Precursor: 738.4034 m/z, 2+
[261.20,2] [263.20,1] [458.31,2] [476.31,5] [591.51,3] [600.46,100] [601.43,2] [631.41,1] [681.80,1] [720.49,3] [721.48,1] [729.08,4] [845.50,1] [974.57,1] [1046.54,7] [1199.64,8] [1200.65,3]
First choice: LYPQETLILEEK
Match probability: 0.99
Mods: none
Chemical formula: C68H110N14O22
Error: +0.2 ppm
Matched intensity: 79%
Backbone bonds with an ion: 3 of 11
Neutral mass: 1474.792 Da
Order taken from the database: L1-Y2, P3-Q4, E5-E10, E11-K12
Matched peaks:
| m/z | ion |
|---|---|
| 591.51 | y10-H2O²⁺ |
| 600.46 | y10²⁺ |
| 974.57 | y8 |
| 1199.64 | y10 |
| 1200.65 | b10 |

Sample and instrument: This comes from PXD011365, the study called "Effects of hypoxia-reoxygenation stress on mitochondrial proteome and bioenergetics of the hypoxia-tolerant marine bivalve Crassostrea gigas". The sample comes from Magallana gigas. Sample details: material: gill mitochondria; extract: phosphoprotein-enriched mitochondrial proteins. Protein cleavage by trypsin. Low-resolution MS/MS; allow 0.5 m/z on fragment masses.